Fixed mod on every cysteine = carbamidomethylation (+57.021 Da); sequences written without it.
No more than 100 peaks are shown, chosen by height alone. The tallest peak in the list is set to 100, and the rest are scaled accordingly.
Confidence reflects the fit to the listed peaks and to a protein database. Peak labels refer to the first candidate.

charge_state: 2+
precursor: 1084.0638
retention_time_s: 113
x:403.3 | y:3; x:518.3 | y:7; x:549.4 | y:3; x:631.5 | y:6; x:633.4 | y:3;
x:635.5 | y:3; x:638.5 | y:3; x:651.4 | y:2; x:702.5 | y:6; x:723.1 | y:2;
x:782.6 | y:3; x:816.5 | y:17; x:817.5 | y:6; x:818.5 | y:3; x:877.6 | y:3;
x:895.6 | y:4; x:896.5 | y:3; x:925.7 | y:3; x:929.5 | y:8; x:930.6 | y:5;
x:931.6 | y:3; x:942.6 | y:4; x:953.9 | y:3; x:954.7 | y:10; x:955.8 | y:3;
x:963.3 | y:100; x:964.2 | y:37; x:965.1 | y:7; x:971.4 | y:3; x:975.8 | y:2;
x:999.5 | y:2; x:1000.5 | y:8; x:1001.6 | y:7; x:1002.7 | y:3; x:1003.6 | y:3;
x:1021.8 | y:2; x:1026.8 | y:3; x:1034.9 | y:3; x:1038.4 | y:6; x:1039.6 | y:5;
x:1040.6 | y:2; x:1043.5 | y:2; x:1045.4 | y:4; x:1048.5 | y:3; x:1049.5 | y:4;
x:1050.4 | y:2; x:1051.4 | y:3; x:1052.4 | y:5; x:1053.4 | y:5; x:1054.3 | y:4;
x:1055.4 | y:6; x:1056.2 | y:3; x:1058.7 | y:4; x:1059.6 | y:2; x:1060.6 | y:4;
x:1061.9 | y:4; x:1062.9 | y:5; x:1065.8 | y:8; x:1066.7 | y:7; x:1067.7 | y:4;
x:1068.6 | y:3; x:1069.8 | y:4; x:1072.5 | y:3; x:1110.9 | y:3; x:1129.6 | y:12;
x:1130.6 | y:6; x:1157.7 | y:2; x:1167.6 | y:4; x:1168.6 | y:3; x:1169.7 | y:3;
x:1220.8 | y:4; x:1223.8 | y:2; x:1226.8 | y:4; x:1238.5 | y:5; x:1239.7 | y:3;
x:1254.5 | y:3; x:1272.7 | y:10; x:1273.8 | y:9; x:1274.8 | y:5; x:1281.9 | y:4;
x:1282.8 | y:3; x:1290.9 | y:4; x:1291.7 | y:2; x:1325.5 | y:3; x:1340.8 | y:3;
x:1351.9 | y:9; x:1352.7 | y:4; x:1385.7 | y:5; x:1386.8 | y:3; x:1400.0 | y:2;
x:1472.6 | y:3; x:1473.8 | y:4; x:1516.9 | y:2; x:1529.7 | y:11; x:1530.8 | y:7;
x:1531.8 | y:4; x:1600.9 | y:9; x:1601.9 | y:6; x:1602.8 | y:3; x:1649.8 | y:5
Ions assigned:
403.3 y3+
518.3 y4+
631.5 y5+
702.5 y6+
816.5 y7+
929.5 y8+
1000.5 y9+
1129.6 y10+
1272.7 y11+
1385.7 y12+
1529.7 y14+
1600.9 y15+
963.3 y18++
638.5 b6+
782.6 b8+
895.6 b9+
1167.6 b11+
1351.9 b13+
549.4 b5-H2O+
877.6 b9-H2O+
817.5 y7+ isotope
930.6 y8+ isotope
1130.6 y10+ isotope
1168.6 b11+ isotope
1273.8 y11+ isotope
1352.7 b13+ isotope
1386.8 y12+ isotope
1530.8 y14+ isotope
1601.9 y15+ isotope
What it could be:
1. EIPQVAGSLE(+14.02)EALNALDLDR (confidence 0.90)
PTMs: methylation on E10
Elemental formula: C93H155N25O34
Monoisotopic mass: 2166.1168 Da
Error: -1.7 ppm
Share of listed intensity explained: 49%
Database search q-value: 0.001
Order taken from the database: E1-I2, P3-V5, G7-S8, L18-R20

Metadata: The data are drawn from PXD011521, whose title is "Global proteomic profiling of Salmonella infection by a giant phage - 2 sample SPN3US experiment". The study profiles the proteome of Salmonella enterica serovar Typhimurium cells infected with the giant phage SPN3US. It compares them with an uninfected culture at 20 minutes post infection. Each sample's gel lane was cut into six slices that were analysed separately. The sample was digested using trypsin. What were the spectra measured on? LTQ Orbitrap Velos. Low-resolution MS/MS; allow 0.5 m/z on fragment masses.